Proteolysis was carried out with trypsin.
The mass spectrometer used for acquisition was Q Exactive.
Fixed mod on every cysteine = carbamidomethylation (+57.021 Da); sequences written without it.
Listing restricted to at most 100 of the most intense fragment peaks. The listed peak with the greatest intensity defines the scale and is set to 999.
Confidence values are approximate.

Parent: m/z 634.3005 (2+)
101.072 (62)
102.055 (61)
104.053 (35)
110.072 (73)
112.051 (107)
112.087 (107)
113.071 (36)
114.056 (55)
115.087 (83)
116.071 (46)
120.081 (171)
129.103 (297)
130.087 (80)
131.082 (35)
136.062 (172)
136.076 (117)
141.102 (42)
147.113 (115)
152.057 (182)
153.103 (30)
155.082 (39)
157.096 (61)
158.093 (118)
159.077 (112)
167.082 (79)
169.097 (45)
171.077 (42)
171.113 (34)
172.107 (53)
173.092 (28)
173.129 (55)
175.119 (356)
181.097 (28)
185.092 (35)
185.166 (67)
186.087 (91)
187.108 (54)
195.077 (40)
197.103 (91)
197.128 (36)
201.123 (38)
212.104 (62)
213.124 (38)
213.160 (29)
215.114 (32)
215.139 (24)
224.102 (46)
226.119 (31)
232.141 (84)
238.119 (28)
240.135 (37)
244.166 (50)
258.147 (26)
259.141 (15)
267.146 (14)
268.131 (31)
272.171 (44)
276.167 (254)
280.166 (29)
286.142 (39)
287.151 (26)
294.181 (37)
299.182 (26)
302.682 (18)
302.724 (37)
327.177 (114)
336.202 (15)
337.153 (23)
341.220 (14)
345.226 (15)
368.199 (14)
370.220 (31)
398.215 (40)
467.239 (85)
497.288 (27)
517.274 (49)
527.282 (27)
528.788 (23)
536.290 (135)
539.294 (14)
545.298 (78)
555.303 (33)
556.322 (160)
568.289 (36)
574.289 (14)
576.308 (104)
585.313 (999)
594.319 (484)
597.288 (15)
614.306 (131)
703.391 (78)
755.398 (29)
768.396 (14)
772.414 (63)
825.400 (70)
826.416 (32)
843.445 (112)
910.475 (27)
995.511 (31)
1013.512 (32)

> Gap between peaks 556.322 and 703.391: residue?
For a gap of 147.069, the match is phenylalanine (F), with residue mass 147.068.

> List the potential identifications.
1. [Acetyl]-AGRAS[Phospho]FPNLGR [99%]

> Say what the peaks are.
- 175.119: y1
- 232.141: y2
- 345.226: y3
- 556.322: y5
- 703.391: y6
- 114.056: b1
- 171.077: b2
- 327.177: b3
- 398.215: b4
- 158.093: y1-NH3
- 215.114: y2-NH3
- 539.294: y5-NH3
- 772.414: y7-H3PO4
- 843.445: y8-H3PO4
- 528.788: y10-H3PO4++
- 467.239: b5-H3PO4
- 614.306: b6-H3PO4
- 825.400: b8-H3PO4
- 995.511: b10-H3PO4
- 299.182: a3
- 370.220: a4
- 585.313: precursor-H3PO4++
- 112.087: R-NH3 immonium
- 120.081: F immonium

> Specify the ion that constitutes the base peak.
Peak at m/z 585.313, assigned precursor-H3PO4++: the whole peptide after loss of phosphoric acid.